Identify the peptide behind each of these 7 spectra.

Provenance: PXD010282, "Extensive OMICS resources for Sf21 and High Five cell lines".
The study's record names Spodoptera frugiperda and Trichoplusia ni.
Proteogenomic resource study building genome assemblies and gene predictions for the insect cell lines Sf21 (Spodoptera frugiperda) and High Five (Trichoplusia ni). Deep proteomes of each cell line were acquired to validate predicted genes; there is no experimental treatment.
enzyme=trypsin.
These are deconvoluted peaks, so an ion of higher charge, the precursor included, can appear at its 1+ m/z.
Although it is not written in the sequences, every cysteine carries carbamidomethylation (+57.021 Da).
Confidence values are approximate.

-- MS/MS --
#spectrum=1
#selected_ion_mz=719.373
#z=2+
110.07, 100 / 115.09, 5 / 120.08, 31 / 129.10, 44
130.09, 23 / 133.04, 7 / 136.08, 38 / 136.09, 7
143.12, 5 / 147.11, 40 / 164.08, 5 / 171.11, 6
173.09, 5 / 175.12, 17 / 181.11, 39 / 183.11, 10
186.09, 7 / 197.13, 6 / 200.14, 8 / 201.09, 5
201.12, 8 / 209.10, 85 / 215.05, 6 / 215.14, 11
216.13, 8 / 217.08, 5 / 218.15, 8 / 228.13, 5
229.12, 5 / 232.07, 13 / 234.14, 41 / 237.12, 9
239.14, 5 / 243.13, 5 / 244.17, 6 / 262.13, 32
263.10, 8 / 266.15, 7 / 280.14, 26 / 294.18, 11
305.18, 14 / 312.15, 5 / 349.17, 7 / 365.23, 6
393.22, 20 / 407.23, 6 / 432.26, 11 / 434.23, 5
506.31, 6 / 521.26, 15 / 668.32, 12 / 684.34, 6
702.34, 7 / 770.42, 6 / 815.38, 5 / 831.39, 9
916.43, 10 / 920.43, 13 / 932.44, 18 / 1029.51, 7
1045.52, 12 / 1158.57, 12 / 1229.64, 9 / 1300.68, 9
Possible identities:
* HAALITYFSESAK (99%)
Bond coverage: 12 of 12
Ions assigned: 110.07 [H immonium] | 209.10 [b2] | 129.10 [y1-H2O] | 147.11 [y1] | 181.11 [a2] | 136.08 [Y immonium] | 262.13 [b3-H2O] | 120.08 [F immonium] | 280.14 [b3] | 130.09 [y1-NH3] | 393.22 [b4] | 932.44 [y8] | 521.26 [y5] | 305.18 [y3] | 668.32 [y6] | 1045.52 [y9] | 215.14 [internal IT] | 1300.68 [y12] | 1229.64 [y11] | 831.39 [y7] | 218.15 [y2] | 201.12 [y2-NH3] | 200.14 [y2-H2O] | 506.31 [b5] | 197.13 [internal IT-H2O] | 770.42 [b7] | 365.23 [a4] | 434.23 [y4] | 217.08 [internal SE]

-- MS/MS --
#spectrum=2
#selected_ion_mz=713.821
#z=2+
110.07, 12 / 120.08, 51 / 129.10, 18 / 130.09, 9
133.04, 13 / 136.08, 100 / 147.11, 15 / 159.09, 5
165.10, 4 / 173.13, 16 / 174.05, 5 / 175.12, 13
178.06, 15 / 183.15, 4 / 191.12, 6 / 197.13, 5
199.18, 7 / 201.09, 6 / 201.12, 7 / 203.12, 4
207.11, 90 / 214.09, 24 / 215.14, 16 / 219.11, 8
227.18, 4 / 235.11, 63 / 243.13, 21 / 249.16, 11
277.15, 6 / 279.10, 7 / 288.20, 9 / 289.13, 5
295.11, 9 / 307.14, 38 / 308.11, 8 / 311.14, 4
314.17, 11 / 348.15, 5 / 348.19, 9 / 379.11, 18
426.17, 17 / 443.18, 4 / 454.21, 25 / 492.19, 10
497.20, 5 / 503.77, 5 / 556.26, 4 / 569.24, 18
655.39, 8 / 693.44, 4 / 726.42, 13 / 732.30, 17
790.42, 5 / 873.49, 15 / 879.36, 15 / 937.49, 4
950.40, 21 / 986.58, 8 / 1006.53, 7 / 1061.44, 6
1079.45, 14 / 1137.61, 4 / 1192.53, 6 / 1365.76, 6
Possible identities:
* AYLEAFYDFCK (99%)
Bond coverage: 9 of 10
Ions assigned: 136.08 [Y immonium] | 207.11 [a2] | 235.11 [b2] | 120.08 [F immonium] | 307.14 [y2] | 454.21 [y3] | 243.13 [internal LE] | 950.40 [y7] | 129.10 [y1-H2O] | 569.24 [y4] | 732.30 [y5] | 426.17 [internal FYD] | 215.14 [internal LE-CO] | 879.36 [y6] | 147.11 [y1] | 1079.45 [y8] | 133.04 [C(cam) immonium] | 249.16 [internal YL-CO] | 314.17 [internal LEA] | 130.09 [y1-NH3] | 348.19 [b3] | 308.11 [internal FC] | 219.11 [internal AF] | 279.10 [internal YD] | 201.09 [internal EA] | 1061.44 [y8-H2O] | 1192.53 [y9] | 191.12 [internal AF-CO] | 277.15 [internal YL] | 289.13 [y2-H2O] | 348.15 [internal EAF] | 497.20 [internal AFYD] | 311.14 [internal FY]

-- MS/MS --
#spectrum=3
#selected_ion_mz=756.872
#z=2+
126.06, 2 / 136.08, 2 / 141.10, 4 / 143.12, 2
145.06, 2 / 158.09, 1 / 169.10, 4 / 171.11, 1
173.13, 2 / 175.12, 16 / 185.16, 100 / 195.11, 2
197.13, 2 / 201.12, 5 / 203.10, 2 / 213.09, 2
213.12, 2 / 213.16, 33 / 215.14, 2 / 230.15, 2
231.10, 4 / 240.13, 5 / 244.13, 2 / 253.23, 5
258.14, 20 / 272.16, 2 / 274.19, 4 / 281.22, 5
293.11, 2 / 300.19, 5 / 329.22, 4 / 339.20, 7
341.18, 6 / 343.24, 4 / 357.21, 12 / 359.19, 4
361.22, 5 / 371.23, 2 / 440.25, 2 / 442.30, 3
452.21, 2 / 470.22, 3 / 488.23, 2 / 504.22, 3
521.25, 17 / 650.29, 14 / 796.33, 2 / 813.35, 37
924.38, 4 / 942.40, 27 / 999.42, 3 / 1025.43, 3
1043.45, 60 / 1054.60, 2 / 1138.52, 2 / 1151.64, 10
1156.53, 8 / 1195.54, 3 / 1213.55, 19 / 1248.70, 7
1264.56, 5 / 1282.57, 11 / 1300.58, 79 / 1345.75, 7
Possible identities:
* VISGLTEYECSVR (99%)
Bond coverage: 11 of 12
Ions assigned: 185.16 [a2] | 1300.58 [y11] | 1043.45 [y8] | 813.35 [y6] | 213.16 [b2] | 942.40 [y7] | 258.14 [internal ISG] | 1213.55 [y10] | 521.25 [y4] | 175.12 [y1] | 650.29 [y5] | 357.21 [b4] | 1282.57 [y11-H2O] | 1156.53 [y9] | 339.20 [b4-H2O] | 361.22 [y3] | 201.12 [internal IS] | 240.13 [internal ISG-H2O] | 300.19 [b3] | 231.10 [internal TE] | 924.38 [y7-H2O] | 359.19 [internal SGLT] | 274.19 [y2] | 329.22 [a4] | 1195.54 [y10-H2O] | 1025.43 [y8-H2O] | 504.22 [y4-NH3] | 136.08 [Y immonium] | 215.14 [internal LT] | 203.10 [internal TE-CO] | 371.23 [internal ISGL] | 145.06 [internal SG] | 143.12 [internal GL-CO] | 293.11 [internal EY] | 1138.52 [y9-H2O] | 197.13 [internal LT-H2O] | 272.16 [internal GLT] | 173.13 [internal IS-CO] | 213.09 [internal TE-H2O] | 796.33 [y6-NH3] | 158.09 [y1-NH3] | 171.11 [internal GL]

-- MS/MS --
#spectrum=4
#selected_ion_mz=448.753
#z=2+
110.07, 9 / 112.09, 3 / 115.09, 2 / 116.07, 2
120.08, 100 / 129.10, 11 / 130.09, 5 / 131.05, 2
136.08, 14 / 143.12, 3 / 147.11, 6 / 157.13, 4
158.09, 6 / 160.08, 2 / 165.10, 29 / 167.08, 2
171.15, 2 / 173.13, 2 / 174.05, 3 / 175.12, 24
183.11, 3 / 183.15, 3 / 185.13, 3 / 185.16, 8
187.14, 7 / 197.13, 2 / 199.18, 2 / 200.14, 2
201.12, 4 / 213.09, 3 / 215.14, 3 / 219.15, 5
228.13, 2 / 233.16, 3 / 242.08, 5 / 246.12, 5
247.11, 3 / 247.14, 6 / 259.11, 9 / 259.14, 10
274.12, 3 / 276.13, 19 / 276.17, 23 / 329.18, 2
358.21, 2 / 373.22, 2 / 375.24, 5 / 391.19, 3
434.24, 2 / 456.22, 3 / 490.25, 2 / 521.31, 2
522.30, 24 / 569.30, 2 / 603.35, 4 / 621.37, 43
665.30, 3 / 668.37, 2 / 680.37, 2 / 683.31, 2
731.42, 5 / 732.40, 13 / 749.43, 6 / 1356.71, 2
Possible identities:
* FQVFVTR (99%)
Bond coverage: 6 of 6
Ions assigned: 120.08 [F immonium] | 621.37 [y5] | 522.30 [y4] | 175.12 [y1] | 276.17 [y2] | 276.13 [b2] | 732.40 [y6-NH3] | 259.14 [y2-NH3] | 259.11 [b2-NH3] | 749.43 [y6] | 247.14 [internal VF] | 158.09 [y1-NH3] | 375.24 [y3] | 731.42 [y6-H2O] | 219.15 [internal VF-CO] | 201.12 [internal VT] | 183.11 [internal VT-H2O] | 112.09 [R-NH3 immonium] | 358.21 [y3-NH3] | 200.14 [internal QV-CO] | 173.13 [internal VT-CO] | 228.13 [internal QV]

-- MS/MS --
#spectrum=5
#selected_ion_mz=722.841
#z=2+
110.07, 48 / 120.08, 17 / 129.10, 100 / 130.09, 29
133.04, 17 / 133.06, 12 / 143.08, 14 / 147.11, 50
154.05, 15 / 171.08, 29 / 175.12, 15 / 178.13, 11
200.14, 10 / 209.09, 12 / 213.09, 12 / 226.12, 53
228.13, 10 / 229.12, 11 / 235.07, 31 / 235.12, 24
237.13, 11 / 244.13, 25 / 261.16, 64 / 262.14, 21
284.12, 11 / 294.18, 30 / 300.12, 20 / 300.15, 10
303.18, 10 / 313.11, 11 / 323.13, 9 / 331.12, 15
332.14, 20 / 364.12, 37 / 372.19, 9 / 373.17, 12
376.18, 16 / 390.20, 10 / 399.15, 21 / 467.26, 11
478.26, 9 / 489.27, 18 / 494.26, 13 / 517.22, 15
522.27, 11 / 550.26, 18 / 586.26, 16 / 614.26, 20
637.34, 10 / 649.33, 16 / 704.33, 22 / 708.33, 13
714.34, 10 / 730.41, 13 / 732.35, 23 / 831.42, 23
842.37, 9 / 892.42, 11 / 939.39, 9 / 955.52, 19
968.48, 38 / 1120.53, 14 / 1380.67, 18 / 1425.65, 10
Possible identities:
* SM[+15.9949]ELHVENLDNK (99%)
Bond coverage: 10 of 11
Ions assigned: 129.10 [y1-H2O] | 261.16 [y2] | 147.11 [y1] | 110.07 [H immonium] | 968.48 [y8] | 364.12 [b3] | 235.07 [b2] | 130.09 [y1-NH3] | 171.08 [b2-CH4SO] | 244.13 [y2-NH3] | 831.42 [y7] | 732.35 [y6] | 300.12 [b3-CH4SO] | 614.26 [b5] | 489.27 [y4] | 550.26 [b5-CH4SO] | 376.18 [y3] | 586.26 [a5] | 649.33 [b6-CH4SO] | 1120.53 [b10-CH4SO] | 892.42 [b8-CH4SO] | 939.39 [b8-NH3] | 842.37 [b7]

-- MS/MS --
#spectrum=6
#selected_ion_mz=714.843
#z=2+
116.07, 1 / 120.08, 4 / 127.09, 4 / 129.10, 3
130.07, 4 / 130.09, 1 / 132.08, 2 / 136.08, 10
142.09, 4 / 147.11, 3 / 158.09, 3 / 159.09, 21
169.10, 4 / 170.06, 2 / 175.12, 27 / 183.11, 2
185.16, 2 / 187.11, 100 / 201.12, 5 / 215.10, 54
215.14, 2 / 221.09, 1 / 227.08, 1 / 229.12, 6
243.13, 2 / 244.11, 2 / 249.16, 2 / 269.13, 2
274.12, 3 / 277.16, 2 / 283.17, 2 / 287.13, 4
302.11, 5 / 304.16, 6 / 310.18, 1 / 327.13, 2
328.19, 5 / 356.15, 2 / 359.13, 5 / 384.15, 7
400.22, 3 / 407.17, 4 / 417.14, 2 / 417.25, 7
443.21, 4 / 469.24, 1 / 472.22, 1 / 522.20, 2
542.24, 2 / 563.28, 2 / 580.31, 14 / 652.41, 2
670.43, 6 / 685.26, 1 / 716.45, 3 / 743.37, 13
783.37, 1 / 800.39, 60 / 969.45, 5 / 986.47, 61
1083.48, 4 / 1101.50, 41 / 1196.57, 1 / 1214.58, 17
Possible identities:
* DVLDWGYYIER (99%)
Bond coverage: 9 of 10
Ions assigned: 187.11 [a2] | 986.47 [y7] | 800.39 [y6] | 215.10 [b2] | 1101.50 [y8] | 175.12 [y1] | 159.09 [W immonium] | 1214.58 [y9] | 580.31 [y4] | 743.37 [y5] | 136.08 [Y immonium] | 417.25 [y3] | 384.15 [internal GYY] | 304.16 [y2] | 229.12 [internal LD] | 969.45 [y7-NH3] | 359.13 [internal DWG] | 328.19 [b3] | 201.12 [internal LD-CO] | 302.11 [internal DW] | 443.21 [b4] | 287.13 [y2-NH3] | 407.17 [internal WGY] | 1083.48 [y8-H2O] | 274.12 [internal DW-CO] | 400.22 [y3-NH3] | 158.09 [y1-NH3] | 244.11 [internal WG] | 249.16 [internal YI-CO] | 563.28 [y4-NH3] | 522.20 [internal DWGY] | 243.13 [internal IE] | 327.13 [internal YY] | 542.24 [y8-H2O(2+)] | 215.14 [internal IE-CO] | 277.16 [internal YI] | 783.37 [y6-NH3] | 472.22 [internal LDWG] | 221.09 [internal GY] | 1196.57 [y9-H2O] | 310.18 [b3-H2O]

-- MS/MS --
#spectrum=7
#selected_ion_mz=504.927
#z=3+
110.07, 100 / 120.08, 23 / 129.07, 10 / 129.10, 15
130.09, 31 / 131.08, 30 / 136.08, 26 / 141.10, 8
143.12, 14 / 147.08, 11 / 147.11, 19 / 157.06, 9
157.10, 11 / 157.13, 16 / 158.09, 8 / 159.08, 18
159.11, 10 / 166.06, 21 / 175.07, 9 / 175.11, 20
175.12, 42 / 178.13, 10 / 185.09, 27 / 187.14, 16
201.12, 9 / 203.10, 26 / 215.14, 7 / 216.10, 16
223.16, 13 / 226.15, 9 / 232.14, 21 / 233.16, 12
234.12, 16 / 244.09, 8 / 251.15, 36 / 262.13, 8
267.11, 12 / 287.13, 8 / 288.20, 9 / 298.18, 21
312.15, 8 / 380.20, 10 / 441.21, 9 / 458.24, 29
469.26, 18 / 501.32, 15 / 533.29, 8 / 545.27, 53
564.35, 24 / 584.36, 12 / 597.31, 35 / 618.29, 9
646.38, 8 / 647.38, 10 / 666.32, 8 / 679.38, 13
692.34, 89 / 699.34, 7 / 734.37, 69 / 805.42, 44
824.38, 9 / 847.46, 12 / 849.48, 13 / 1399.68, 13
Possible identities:
* LHEANTLHQFFR (99%)
Bond coverage: 7 of 11
Ions assigned: 110.07 [H immonium] | 734.37 [y5] | 175.12 [y1] | 251.15 [b2] | 597.31 [y4] | 120.08 [F immonium] | 469.26 [y3] | 223.16 [a2] | 1399.68 [y11] | 847.46 [y6] | 666.32 [b6] | 287.13 [internal ANT] | 158.09 [y1-NH3]